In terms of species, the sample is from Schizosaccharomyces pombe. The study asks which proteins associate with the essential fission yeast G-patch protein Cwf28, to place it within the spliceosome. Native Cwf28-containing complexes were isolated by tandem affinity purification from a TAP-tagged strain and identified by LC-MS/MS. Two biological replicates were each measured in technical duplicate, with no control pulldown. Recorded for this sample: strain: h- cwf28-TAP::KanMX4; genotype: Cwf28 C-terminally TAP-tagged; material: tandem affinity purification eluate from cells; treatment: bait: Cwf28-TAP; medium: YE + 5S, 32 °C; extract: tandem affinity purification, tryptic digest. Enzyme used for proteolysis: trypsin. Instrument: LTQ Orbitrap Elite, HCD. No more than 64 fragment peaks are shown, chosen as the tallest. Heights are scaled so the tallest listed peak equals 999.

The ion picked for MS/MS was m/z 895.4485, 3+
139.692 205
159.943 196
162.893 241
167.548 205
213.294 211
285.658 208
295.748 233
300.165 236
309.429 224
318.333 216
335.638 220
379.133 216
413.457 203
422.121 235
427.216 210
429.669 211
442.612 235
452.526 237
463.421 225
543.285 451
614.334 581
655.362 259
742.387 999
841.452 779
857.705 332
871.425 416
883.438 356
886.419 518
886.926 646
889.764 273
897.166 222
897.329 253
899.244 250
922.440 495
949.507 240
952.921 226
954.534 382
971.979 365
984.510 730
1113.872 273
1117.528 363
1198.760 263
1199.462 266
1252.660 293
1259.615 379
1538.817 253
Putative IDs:
- HGIAYISEITSSNDQNIVQYLYR - 0.99
Mods: none; Molecular formula: C119H182N32O39; Calculated mass: 2683.3242 Da; Matched intensity: 44%; Backbone bonds with an ion: 11 of 22; From protein: Pre-mRNA-splicing factor brr2 (brr2, Q9UT24); Position in protein: 1650-1672; Protein's organism: Schizosaccharomyces pombe; Order not fixed by the main ion series: H1-I6, N13-N16, L21-R23
Ions assigned:
427.22 b8-H2O^2+
543.29 b10^2+
614.33 y4
655.36 b6
742.39 b7
841.45 y6
871.43 b8
889.76 p-NH3^3+
922.44 b17^2+
954.53 y7
971.98 b18^2+
984.51 b9
1117.53 b20^2+
1259.62 b12